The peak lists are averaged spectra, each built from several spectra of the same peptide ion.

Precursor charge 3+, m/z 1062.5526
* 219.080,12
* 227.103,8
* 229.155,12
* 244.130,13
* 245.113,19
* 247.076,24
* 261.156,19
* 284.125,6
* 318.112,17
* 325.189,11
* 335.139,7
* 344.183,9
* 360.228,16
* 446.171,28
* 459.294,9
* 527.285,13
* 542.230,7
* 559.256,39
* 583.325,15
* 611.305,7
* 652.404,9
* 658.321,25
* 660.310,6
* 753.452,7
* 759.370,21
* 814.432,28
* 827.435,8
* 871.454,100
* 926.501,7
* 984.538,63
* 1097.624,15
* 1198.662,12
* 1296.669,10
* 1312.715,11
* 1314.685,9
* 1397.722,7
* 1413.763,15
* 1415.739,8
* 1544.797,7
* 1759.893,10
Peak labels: 219.080 (a2), 227.103 (int PE), 244.130 (y2-17), 247.076 (b2), 261.156 (y2), 284.125 (int GPE), 318.112 (b3), 325.189 (int PNI), 360.228 (y3), 446.171 (b4), 459.294 (y4), 542.230 (b5-17), 559.256 (b5), 652.404 (int PNITLI), 658.321 (b6), 759.370 (b7), 814.432 (y7), 871.454 (y8), 984.538 (y9), 1097.624 (y10), 1198.662 (y11), 1312.715 (y12), 1413.763 (y13)
Rank 1: DMAQLVTPNITLINTM(+15.99)TNTILGPEEVVNK (confidence 98%)
Modified residues: oxidation on M16; Calculated monoisotopic mass: 3184.6360 Da; Bonds covered: 16 of 28; From protein: DNA polymerase I (polA, P00582); Stretches of unproven order: D1-M2, P8-M16, P23-E25, N28-K29

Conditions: The sample was sourced from Escherichia coli. Ion dissociation was performed by HCD.